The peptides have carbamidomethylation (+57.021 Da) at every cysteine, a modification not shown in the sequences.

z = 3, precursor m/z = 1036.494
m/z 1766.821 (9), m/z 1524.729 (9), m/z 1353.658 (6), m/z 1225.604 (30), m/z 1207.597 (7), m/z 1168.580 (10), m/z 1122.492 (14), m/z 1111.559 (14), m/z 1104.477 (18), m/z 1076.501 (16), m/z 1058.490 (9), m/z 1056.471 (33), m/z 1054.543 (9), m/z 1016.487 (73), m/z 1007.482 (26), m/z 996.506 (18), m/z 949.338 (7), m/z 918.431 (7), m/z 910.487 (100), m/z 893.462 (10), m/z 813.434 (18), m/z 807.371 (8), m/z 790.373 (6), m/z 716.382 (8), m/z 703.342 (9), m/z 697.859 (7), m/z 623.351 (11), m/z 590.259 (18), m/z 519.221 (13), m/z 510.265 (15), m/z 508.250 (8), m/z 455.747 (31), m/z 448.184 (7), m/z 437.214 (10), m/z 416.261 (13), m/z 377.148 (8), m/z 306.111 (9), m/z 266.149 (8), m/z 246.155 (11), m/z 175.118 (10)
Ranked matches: {"M[Dioxidation]AAAAAALSGAGTPPAGGGAGGGGAGGGGSPPGGWAVAR": 0.85}
Modifications: dioxidation on M1; Formula: C129H203N43O45S; Calculated monoisotopic mass: 3106.4639 Da; Intensity explained: 79%; Bonds covered: 22 of 38; From protein: Forkhead box protein K2 (FOXK2, Q01167); Protein's organism: Homo sapiens
Peak identities:
  175.12 y1
  246.16 y2
  266.15 int PPA
  306.11 b3
  377.15 b4
  416.26 y4
  437.21 int PPAGGG
  448.18 b5
  455.75 y9(2+)
  519.22 b6
  590.26 b7
  703.34 b8
  716.38 y7
  790.37 b9
  813.43 y8
  893.46 y9-NH3
  910.49 y9
  918.43 b11
  1007.48 y26-H2O(2+)
  1016.49 y26(2+)
  1054.54 y11
  1058.49 b13-H2O
  1076.50 b13
  1111.56 y12
  1168.58 y13
  1207.60 y14-H2O
  1225.60 y14
  1353.66 y16
  1524.73 y19
  1766.82 y23

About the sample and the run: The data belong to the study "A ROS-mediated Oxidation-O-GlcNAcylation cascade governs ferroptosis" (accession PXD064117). Species sampled: Homo sapiens. Conditions of this sample: material: immunoprecipitated FOXK2 protein; extract: FOXK2 immunoprecipitation, S-Trap digest. The protease used was trypsin. Instrument: Orbitrap Fusion Lumos; fragmentation: HCD.